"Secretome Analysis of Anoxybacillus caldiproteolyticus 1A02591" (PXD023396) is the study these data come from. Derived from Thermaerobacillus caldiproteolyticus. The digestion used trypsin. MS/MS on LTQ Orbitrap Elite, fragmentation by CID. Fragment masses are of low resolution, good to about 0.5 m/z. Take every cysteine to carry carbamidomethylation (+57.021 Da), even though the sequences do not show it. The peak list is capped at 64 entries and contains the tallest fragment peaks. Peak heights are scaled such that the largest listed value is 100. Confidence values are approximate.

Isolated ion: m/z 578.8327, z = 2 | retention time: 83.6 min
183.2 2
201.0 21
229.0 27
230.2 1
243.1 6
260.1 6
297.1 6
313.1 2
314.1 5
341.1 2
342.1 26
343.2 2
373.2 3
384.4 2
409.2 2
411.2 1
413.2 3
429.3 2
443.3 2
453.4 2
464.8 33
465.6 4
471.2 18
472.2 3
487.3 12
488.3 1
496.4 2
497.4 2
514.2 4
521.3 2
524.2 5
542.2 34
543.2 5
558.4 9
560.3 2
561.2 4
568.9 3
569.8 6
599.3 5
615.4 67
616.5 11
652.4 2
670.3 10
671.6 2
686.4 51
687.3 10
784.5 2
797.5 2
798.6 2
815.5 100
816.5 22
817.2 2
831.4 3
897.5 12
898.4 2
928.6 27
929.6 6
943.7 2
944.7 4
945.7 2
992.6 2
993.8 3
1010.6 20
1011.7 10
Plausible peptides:
1. DLIEAGANIIK [0.99]
Mass error: +0.8 ppm
Bonds covered: 9 of 10
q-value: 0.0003
Organism: Thermaerobacillus caldiproteolyticus
Measured neutral mass: 1155.651 Da
Order not shown by the fragments: D1-L2
Ions assigned: 201.0 is a2; 229.0 is b2; 243.1 is y2-NH3; 260.1 is y2; 314.1 is a3; 342.1 is b3; 373.2 is y3; 443.3 is a4; 464.8 is y9^2; 471.2 is b4; 472.2 is b4 iso1; 487.3 is y4; 488.3 is y4 iso1; 514.2 is a5; 524.2 is b5-H2O; 542.2 is b5; 543.2 is b5 iso1; 558.4 is y5; 569.8 is parent-H2O^2; 599.3 is b6; 615.4 is y6; 616.5 is y6 iso1; 652.4 is b7-H2O; 670.3 is b7; 686.4 is y7; 687.3 is y7 iso1; 784.5 is b8; 797.5 is y8-H2O; 815.5 is y8; 816.5 is y8 iso1; 897.5 is b9; 898.4 is b9 iso1; 928.6 is y9; 929.6 is y9 iso1; 1010.6 is b10; 1011.7 is b10 iso1